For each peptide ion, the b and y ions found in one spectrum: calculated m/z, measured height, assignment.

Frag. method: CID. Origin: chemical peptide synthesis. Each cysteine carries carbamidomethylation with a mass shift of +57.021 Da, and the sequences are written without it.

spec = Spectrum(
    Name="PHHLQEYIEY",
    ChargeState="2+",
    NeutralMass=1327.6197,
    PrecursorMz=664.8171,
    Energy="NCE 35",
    peak_mz=[235.12,311.12,372.18,424.21,453.22,485.26,509.76,574.28,587.27,613.32,716.31,742.36,844.37,905.43,1018.51,1147.55],
    rel_int=[10,40,10,30,100,40,140,1000,20,50,20,70,20,110,260,30],
    ion=["b2+","y2+","b3+","y3+","b7++","b4+","b8++","b9++","y4+","b5+","y5+","b6+","y6+","b7+","b8+","b9+"]
)

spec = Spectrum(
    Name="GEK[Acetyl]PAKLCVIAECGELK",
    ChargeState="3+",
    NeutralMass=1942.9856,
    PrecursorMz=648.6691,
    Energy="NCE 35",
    peak_mz=[223.63,260.20,357.18,403.69,446.26,454.23,460.23,463.74,509.77,513.28,525.27,569.82,589.78,605.34,606.29,653.36,669.86,710.37,735.33,745.89,749.87,766.45,778.38,794.42,806.37,842.91,879.47,899.45,919.46,926.48,943.99,1018.52,1025.54,1138.63],
    rel_int=[20,20,180,30,40,10,100,30,20,110,30,190,30,120,90,10,50,20,210,10,30,20,10,1000,350,60,120,60,180,30,40,40,90,20],
    ion=["y4++","y2+","b3+","y7++","y4+","b4+","y8++","b8++","y9++","b9++","b5+","b10++","y10++","b11++","y5+","b6+","b12++","y12++","y6+","y13++","b13++","b7+","b14++","y14++","y7+","b15++","y15++","b16++","y8+","b8+","y16++","y9+","b9+","b10+"]
)

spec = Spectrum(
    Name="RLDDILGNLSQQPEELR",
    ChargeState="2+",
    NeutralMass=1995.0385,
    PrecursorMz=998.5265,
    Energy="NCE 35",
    peak_mz=[288.20,385.22,417.25,500.25,613.33,643.34,677.36,726.41,771.40,783.44,854.93,863.93,897.48,899.46,911.47,986.49,1010.56,1097.59,1099.57,1213.62,1225.65,1270.64,1353.71,1383.72,1496.81,1579.81,1611.83,1708.85,1726.86,1821.93,1839.94],
    rel_int=[70,260,70,700,50,140,10,80,50,40,10,10,100,40,10,80,50,40,80,70,110,170,270,130,1000,110,420,220,50,80,40],
    ion=["y2+","b3+","y3+","b4+","b5+","y5+","b12++","b6+","y6+","b7+","b15++","y15++","b8+","y7+","b16++","y8+","b9+","b10+","y9+","y10+","b11+","y11+","b12+","y12+","y13+","b14+","y14+","b15+","y15+","b16+","y16+"]
)

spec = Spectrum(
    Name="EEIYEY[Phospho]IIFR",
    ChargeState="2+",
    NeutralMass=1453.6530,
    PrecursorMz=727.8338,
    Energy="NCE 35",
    peak_mz=[259.09,322.19,372.18,435.27,460.72,535.24,542.25,548.36,598.79,663.31,664.28,791.39,907.31,920.43,1020.40,1083.49,1133.48,1196.58,1280.55,1325.62],
    rel_int=[130,620,150,410,20,40,1000,270,540,30,130,740,60,760,110,950,240,180,100,20],
    ion=["b2+","y2+","b3+","y3+","y6++","b4+","y7++","y4+","y8++","y9++","b5+","y5+","b6+","y6+","b7+","y7+","b8+","y8+","b9+","y9+"]
)

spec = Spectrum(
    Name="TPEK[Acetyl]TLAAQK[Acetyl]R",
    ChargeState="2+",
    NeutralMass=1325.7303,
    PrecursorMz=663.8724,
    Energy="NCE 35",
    peak_mz=[199.11,300.16,328.15,345.22,364.72,473.28,491.76,498.26,500.30,544.32,564.82,576.82,599.30,613.35,615.36,712.39,728.44,783.42,829.49,854.46,982.52,999.59,1128.64,1152.63],
    rel_int=[30,70,90,250,40,470,10,300,20,930,100,10,200,600,970,170,630,190,1000,100,80,310,160,80],
    ion=["b2+","b5++","b3+","y2+","y6++","y3+","b9++","b4+","y8++","y4+","y9++","b10++","b5+","y10++","y5+","b6+","y6+","b7+","y7+","b8+","b9+","y8+","y9+","b10+"]
)

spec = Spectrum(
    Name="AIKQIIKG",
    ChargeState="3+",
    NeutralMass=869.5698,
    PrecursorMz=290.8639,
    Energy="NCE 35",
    peak_mz=[157.12,185.13,204.13,215.65,221.14,277.69,279.68,313.22,317.22,343.73,400.27,430.30,441.28],
    rel_int=[320,140,20,30,30,30,30,20,200,1000,390,60,40],
    ion=["b3++","b2+","y2+","y4++","b4++","b5++","y5++","b3+","y3+","y6++","y7++","y4+","b4+"]
)

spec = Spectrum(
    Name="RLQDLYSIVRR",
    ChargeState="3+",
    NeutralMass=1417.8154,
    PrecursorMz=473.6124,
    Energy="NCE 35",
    peak_mz=[135.60,175.12,272.19,313.68,315.71,331.22,397.24,398.25,430.29,438.73,453.78,511.29,513.28,543.37,575.32,622.86,626.36,630.40,631.86,789.43,793.47,876.46,989.54,1088.61],
    rel_int=[20,130,20,10,70,30,40,30,100,20,1000,30,620,30,40,320,190,60,190,50,10,30,10,10],
    ion=["b2++","y1+","y4++","b5++","y5++","y2+","y6++","b3+","y3+","b7++","y7++","y8++","b4+","y4+","y9++","b10++","b5+","y5+","y10++","b6+","y6+","b7+","b8+","b9+"]
)

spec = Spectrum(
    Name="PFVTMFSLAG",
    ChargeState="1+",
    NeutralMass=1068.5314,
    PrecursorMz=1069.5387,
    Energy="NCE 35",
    peak_mz=[445.24,576.29,625.30,723.35,726.35,810.39,923.47,994.51],
    rel_int=[20,30,10,150,10,130,340,1000],
    ion=["b4+","b5+","y6+","b6+","y7+","b7+","b8+","b9+"]
)

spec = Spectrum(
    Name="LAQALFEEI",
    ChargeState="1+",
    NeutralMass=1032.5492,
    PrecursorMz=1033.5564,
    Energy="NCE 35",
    peak_mz=[313.19,384.22,390.19,497.31,537.26,644.38,650.34,721.38,773.42,849.44,902.46,920.47],
    rel_int=[20,80,60,180,30,320,70,80,430,150,1000,120],
    ion=["b3+","b4+","y3+","b5+","y4+","b6+","y5+","y6+","b7+","y7+","b8+","y8+"]
)

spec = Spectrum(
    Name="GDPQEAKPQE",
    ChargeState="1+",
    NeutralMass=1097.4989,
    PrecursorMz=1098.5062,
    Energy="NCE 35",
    peak_mz=[501.27,527.21,572.30,598.25,701.35,726.34,926.46,951.45],
    rel_int=[30,40,40,300,10,30,1000,40],
    ion=["y4+","b5+","y5+","b6+","y6+","b7+","y8+","b9+"]
)

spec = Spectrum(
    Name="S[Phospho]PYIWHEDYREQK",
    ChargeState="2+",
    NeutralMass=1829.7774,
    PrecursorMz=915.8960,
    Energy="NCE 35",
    peak_mz=[404.21,428.12,484.23,541.21,560.32,636.24,645.80,702.34,714.29,723.38,727.29,783.87,832.40,838.41,842.84,864.34,967.45,1104.51,1108.41,1271.48,1290.59,1403.67,1556.62],
    rel_int=[20,30,10,20,30,20,60,150,20,230,150,1000,910,30,70,20,50,70,40,10,110,30,20],
    ion=["y3+","b3+","y7++","b4+","y4+","b9++","y9++","y10++","b10++","y5+","b5+","y11++","y12++","y6+","b12++","b6+","y7+","y8+","b8+","b9+","y9+","y10+","b11+"]
)

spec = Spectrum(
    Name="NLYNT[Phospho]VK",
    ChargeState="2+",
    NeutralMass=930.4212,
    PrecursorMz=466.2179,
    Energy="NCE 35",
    peak_mz=[147.11,228.13,246.18,352.65,391.20,409.20,427.20,505.24,541.24,704.30,785.32],
    rel_int=[20,220,10,20,70,120,30,10,120,1000,20],
    ion=["y1+","b2+","y2+","y5++","b3+","y6++","y3+","b4+","y4+","y5+","b6+"]
)